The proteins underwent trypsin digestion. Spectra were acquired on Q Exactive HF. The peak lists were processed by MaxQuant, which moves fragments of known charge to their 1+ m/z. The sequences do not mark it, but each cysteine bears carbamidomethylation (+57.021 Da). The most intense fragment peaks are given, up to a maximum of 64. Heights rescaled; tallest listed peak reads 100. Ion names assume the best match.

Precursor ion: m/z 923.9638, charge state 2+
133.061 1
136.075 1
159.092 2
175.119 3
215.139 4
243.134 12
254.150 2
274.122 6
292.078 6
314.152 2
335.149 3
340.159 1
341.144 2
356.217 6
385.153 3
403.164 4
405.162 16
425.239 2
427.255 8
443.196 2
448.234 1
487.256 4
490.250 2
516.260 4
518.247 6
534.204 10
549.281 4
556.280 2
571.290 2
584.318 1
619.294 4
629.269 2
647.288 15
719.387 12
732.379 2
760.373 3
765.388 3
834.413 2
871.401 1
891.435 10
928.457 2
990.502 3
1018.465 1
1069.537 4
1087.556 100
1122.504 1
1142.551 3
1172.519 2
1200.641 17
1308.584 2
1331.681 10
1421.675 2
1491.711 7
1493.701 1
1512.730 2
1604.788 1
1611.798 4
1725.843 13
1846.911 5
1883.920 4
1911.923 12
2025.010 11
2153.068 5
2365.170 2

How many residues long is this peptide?
Residues: 16.

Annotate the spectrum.
1087.556: y10
1200.641: y11
405.162: ICM internal
647.288: b5
243.134: b2
719.387: y6
891.435: y8
534.204: EICM internal
1331.681: y12
1491.711: y13
292.078: CM internal
356.217: b3
274.122: IC internal
518.247: ICML internal
1846.911: parent
1069.537: y10-18
403.164: EIC internal
619.294: a5
215.139: a2
549.281: y4
760.373: b6
990.502: y9
385.153: EIC-18 internal
335.149: y2
175.119: y1
254.150: PVG internal
732.379: a6
834.413: y7
448.234: y3
1604.788: y14

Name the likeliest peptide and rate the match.
IEICMLPVGDGITICR
How sure: confident
Not ruled out: n/a

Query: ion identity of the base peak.
mz=1087.556; ion=y10; description=the last 10 residues (PVGDGITICR), charge 1+